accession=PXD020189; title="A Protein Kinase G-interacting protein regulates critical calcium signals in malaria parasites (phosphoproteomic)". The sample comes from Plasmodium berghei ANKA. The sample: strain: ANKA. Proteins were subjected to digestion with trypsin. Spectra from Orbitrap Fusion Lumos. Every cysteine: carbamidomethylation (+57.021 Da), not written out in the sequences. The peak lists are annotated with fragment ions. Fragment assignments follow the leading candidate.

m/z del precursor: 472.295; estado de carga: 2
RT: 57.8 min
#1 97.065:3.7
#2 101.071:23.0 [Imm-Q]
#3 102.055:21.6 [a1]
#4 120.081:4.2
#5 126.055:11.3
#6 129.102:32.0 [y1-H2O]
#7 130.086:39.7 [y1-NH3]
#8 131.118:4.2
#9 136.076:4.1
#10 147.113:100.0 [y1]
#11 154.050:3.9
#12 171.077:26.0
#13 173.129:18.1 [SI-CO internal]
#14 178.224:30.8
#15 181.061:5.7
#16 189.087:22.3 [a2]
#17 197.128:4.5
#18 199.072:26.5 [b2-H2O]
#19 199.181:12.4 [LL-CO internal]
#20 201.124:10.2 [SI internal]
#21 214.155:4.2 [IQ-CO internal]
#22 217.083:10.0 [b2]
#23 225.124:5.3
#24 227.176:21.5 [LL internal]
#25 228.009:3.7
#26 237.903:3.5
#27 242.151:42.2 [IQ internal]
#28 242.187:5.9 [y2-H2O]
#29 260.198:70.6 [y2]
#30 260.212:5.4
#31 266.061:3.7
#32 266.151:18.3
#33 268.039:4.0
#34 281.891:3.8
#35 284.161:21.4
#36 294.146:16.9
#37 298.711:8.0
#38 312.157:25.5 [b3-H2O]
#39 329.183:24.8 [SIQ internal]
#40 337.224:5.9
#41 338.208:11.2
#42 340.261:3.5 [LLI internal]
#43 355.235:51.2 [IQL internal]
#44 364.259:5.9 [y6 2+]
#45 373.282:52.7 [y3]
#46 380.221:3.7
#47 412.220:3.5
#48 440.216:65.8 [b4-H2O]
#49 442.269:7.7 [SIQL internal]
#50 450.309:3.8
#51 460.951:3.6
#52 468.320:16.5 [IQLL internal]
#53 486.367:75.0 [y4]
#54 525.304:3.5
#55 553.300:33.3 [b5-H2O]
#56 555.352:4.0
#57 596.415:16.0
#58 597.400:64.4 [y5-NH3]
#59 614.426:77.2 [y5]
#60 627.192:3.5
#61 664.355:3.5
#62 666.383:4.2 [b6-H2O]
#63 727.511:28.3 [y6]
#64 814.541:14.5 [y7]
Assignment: ESIQLLIK
Reliability: 0.99
Chemical formula: C43H78N10O13
Explained intensity: 80%
Cleavages seen: 7 of 7
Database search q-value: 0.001
Taxon: Plasmodium berghei
Neutral mass: 942.575 Da